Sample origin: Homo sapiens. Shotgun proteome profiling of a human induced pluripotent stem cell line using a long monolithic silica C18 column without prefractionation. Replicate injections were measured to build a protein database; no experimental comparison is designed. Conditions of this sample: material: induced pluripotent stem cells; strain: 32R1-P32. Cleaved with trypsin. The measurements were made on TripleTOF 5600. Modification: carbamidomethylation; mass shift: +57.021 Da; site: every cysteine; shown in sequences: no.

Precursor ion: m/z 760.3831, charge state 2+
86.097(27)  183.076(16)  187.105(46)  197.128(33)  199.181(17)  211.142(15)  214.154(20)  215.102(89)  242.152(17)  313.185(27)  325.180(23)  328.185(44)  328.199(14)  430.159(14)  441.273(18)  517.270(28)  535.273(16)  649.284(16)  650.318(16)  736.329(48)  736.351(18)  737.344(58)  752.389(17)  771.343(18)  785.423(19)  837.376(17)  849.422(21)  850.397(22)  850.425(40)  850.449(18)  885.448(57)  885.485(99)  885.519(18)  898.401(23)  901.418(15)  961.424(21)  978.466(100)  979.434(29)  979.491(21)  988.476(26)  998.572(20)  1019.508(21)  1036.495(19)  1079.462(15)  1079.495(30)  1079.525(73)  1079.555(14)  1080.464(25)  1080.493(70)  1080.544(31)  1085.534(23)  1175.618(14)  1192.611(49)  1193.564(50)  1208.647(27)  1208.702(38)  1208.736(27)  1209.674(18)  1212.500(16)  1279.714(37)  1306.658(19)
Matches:
#1 DVLLTELSNCTVR (confident, 99%)
Modifications: only the fixed ones
Calculated monoisotopic mass: 1518.7712 Da
Intensity explained: 28%
Backbone bonds with an ion: 7 of 12
Protein's organism: Homo sapiens
Observed mass: 1518.752 Da
Order not shown by the fragments: D1-V2, S8-N9, C10-R13
Annotated peaks:
y8: 978.466
b2: 215.102
y9: 1079.525
y10: 1192.611
a2: 187.105
b3: 328.185
immonium L/I: 86.097
y7: 849.422
y8-17: 961.424
b4: 441.273
y6: 736.351
y4: 535.273